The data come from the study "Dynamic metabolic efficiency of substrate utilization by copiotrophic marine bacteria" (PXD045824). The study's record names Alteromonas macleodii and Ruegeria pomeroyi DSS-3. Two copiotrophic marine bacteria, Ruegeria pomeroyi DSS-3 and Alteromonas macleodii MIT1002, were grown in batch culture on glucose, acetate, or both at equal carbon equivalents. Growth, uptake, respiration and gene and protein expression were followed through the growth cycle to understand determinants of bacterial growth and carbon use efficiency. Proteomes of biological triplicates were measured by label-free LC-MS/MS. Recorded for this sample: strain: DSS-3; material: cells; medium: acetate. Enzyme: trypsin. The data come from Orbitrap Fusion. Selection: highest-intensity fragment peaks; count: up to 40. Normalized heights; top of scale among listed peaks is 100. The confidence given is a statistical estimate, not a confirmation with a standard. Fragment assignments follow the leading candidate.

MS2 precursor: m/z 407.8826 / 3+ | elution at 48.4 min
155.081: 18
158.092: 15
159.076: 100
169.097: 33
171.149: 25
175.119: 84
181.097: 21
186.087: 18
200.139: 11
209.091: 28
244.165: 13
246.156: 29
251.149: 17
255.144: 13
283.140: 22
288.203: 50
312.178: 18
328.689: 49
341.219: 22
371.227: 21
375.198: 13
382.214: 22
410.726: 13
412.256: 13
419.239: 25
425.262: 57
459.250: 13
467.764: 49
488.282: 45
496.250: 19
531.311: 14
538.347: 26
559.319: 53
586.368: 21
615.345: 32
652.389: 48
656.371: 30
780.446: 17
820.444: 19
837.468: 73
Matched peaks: 155.081 = PG internal, 158.092 = y1-NH3, 159.076 = b2, 175.119 = y1, 186.087 = GQ internal, 251.149 = LH internal, 283.140 = PGQ internal, 288.203 = y2, 312.178 = y8+++, 382.214 = y6-NH3++, 410.726 = y7-NH3++, 419.239 = y7++, 425.262 = y3, 459.250 = y8-NH3++, 467.764 = y8++, 538.347 = y4, 652.389 = y5, 780.446 = y6, 820.444 = y7-NH3, 837.468 = y7
Rank 1: SAEPGQNLHLR 99%
PTMs: none | Monoisotopic mass: 1220.6262 Da | Matched intensity: 58% | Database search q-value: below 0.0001 | Protein's organism: Ruegeria pomeroyi | Neutral mass: 1220.626 Da | Residues the ladder does not order: S1-A2